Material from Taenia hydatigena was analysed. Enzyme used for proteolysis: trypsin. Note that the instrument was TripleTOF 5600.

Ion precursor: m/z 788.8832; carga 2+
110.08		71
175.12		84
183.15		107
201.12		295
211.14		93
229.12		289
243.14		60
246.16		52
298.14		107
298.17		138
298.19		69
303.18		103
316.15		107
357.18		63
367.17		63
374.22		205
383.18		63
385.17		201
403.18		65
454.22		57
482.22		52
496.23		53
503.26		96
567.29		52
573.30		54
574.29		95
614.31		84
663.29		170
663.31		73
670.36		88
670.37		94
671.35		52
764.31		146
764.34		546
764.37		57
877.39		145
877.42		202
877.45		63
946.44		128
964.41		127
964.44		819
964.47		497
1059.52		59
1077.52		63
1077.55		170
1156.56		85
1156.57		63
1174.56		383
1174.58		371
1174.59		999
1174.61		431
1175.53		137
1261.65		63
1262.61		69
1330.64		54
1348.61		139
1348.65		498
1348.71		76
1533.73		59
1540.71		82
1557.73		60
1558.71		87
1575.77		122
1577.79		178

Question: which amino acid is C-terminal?
Arginine (R).

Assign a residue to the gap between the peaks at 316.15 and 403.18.
The gap equals 87.03 and corresponds to serine (S), which has a residue mass of 87.03.

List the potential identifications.
VESSPISLTC(cam)EAGAR
Chance of being right: 99%

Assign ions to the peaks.
y1 at 175.12, y2 at 246.16, y3 at 303.18, y4 at 374.22, y5 at 503.26, y6 at 663.29, y7 at 764.34, y8 at 877.42, y9 at 964.44, y10 at 1077.55, y11 at 1174.59, y13 at 1348.65, b2 at 229.12, b3 at 316.15, b4 at 403.18, y4-NH3 at 357.18, y9-H2O at 946.44, y10-H2O at 1059.52, y11-H2O at 1156.57, y13-H2O at 1330.64, b3-H2O at 298.14, b4-H2O at 385.17, b5-H2O at 482.22, a2 at 201.12, PI internal at 211.14, SPI internal at 298.17